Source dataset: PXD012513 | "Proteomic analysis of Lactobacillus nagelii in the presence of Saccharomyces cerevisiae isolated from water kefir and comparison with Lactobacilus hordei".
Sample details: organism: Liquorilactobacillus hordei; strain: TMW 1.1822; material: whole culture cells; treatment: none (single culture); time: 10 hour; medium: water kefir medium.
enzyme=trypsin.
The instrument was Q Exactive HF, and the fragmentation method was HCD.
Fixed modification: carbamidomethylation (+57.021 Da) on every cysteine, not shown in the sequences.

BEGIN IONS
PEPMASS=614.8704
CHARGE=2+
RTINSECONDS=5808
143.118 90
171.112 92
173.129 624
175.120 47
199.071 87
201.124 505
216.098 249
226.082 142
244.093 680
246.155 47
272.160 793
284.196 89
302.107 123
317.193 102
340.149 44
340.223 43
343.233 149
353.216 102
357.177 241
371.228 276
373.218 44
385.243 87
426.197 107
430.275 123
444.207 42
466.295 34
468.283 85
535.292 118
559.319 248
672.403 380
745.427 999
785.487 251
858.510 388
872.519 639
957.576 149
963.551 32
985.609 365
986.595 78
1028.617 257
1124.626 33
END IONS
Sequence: SLAVLPIGTVMK
Reliability: 90%
Elemental formula: C56H101N13O15S
Precursor mass error: +0.1 ppm
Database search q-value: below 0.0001
Protein: MerR family transcriptional regulator (BSQ49_07690, A0A3Q8CT41)
Measured neutral mass: 1227.726 Da
Order not shown by the fragments: S1-L2, P6-I7, G8-K12
Annotation:
int AV-CO 143.118
int AV 171.112
a2+ 173.129
b2+ 201.124
b3+ 272.160
int LAV 284.196
a4+ 343.233
b4-H2O+ 353.216
b4+ 371.228
y7++ 373.218
b5-H2O+ 466.295
int PIGTV 468.283
y5+ 535.292
y7+ 745.427
y8+ 858.510
y9+ 957.576
y10+ 1028.617
Apparently also in the isolation window: NELSLLEIAAR, 2+, precursor 614.85. Ions: y1+ 175.120, b2+ 244.093, y2+ 246.155, y3+ 317.193, b3+ 357.177, y4+ 430.275, b4+ 444.207, y5+ 559.319, y6+ 672.403, y7+ 785.487, y8+ 872.519, y9+ 985.609